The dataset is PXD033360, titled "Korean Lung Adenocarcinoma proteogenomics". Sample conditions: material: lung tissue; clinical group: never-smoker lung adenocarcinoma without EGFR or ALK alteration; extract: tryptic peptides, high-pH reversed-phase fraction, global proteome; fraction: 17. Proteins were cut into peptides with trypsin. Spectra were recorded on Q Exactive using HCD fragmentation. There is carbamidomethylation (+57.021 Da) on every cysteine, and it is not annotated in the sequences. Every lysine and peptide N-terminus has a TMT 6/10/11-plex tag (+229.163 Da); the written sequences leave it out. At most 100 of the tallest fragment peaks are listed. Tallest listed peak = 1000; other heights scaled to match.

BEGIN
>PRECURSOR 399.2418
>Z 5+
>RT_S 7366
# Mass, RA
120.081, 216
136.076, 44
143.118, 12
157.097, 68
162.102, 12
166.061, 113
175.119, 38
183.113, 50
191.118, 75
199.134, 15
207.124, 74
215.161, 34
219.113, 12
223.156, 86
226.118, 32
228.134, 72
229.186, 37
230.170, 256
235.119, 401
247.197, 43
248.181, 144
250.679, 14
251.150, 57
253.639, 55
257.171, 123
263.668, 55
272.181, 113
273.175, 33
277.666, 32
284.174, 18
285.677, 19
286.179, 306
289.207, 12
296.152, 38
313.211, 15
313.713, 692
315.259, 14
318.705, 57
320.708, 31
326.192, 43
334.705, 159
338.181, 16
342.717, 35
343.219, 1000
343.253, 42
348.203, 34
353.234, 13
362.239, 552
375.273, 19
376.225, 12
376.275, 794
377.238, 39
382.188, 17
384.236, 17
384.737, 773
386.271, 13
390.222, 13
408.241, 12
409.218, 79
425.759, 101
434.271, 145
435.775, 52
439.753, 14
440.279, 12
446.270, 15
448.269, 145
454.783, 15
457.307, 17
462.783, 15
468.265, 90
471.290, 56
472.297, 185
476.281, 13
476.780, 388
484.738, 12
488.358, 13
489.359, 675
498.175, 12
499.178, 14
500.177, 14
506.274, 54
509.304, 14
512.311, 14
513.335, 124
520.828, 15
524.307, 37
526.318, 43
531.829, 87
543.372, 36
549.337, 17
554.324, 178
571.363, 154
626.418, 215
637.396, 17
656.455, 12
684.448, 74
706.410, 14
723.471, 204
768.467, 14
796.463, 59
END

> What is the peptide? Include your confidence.
RANPQVGVAFPHIK
Chance of being right: 0.90

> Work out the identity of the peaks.
120.08 Imm-F
157.10 int. VG
191.12 int. AF-CO
207.12 int. PH-CO
219.11 int. AF
223.16 int. HI-CO
226.12 int. PQ
228.13 int. QV
230.17 intact tag
235.12 int. PH
251.15 int. HI
277.67 b3-NH3²⁺
286.18 b3²⁺
313.71 y3²⁺
326.19 b4-NH3²⁺
334.71 b4²⁺
348.20 int. PHI
362.24 y4²⁺
376.28 y1
382.19 int. FPH
386.27 b1
390.22 b5-NH3²⁺
435.78 y5²⁺
439.75 b6-NH3²⁺
440.28 b2-NH3
448.27 b6²⁺
457.31 b2
462.78 y6-NH3²⁺
468.27 b7-NH3²⁺
471.29 y6²⁺
476.78 b7²⁺
489.36 y2
512.31 y7-NH3²⁺
520.83 y7²⁺
526.32 b8²⁺
549.34 y8²⁺
554.32 b3-NH3
626.42 y3
723.47 y4
768.47 a5
796.46 b5

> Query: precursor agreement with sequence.
theoretical_mz=399.2440; error=-5.4 ppm.

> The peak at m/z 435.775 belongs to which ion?
It is y5²⁺ at m/z 435.775: the last 5 residues (FPHIK), charge 2+.

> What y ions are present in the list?
y1, y2, y3, y4, y5, y6, y7 and y8.